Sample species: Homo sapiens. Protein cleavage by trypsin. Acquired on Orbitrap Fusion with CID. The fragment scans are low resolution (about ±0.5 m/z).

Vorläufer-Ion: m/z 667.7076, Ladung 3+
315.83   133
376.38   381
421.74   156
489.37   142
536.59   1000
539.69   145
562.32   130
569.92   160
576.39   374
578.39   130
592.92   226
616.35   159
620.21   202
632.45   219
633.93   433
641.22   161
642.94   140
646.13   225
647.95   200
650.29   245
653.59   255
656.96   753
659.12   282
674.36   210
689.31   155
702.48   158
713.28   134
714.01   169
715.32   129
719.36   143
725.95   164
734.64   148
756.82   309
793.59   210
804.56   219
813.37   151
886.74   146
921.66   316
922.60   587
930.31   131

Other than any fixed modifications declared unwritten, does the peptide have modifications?
Yes, record a TMT 6/10/11-plex tag on the N-terminus and a TMT 6/10/11-plex tag on K12.

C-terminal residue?
K, lysine.

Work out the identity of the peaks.
315.83 b3^2, 376.38 y1, 489.37 y2, 536.59 b6^2, 576.39 y3, 592.92 b7^2, 647.95 b8-18^2, 656.96 b8^2, 756.82 b10^2, 793.59 b4, 804.56 b11-18^2, 813.37 b11^2

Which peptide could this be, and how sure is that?
(+229.16)-REDYYDIQLSIK(+229.16)
Match confidence: firm
Other contenders: -

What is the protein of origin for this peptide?
Ubiquitin carboxyl-terminal hydrolase 7 (USP7, Q93009), residues 344 to 355.

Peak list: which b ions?
b3, b4, b6, b7, b8, b10 and b11.

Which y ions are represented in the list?
y1, y2 and y3.

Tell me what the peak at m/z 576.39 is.
The ion at m/z 576.39 is y3, corresponding to the last 3 residues (SIK), charge 1+.